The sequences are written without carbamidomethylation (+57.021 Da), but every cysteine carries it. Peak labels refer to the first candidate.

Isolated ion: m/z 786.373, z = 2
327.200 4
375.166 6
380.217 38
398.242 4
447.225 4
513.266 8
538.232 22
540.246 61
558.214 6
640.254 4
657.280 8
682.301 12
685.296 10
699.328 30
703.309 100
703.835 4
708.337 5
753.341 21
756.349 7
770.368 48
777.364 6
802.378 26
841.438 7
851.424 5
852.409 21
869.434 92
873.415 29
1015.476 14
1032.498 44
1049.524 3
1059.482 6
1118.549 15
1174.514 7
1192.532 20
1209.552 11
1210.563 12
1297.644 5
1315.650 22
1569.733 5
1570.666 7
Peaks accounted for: {"327.20": "b3", "375.17": "CK(+86.04) internal", "380.22": "y2", "398.24": "b4", "513.27": "b5", "538.23": "YCK(+86.04) internal", "540.25": "y3", "682.30": "b7-NH3", "685.30": "y4-H2O", "699.33": "b7", "703.31": "y4", "703.84": "b12 2+", "753.34": "b8-NH3", "770.37": "b8", "777.36": "precursor-H2O 2+", "802.38": "y5", "841.44": "a9", "851.42": "b9-H2O", "852.41": "b9-NH3", "869.43": "b9", "873.42": "y6", "1015.48": "b10-NH3", "1032.50": "b10", "1059.48": "y8", "1174.51": "y9", "1192.53": "b11"}
What it could be:
1. LVNADGEAVYCK(+86.04)F, high, 90%
Modifications: hydroxyisobutyrylation on K12
Molecular formula: C70H106N16O23S
Bond coverage: 9 of 12
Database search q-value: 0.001
From protein: Catalase (Cat, P24270)
Position in protein: 222-234
Organism: Mus musculus

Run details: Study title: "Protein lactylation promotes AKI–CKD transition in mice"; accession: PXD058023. Taxon: Mus musculus. Experimental condition: material: kidney. Digested with trypsin. The instrument used was timsTOF Pro. Peaks come from MaxQuant's processed lists, in which most multiply charged fragments are given as 1+.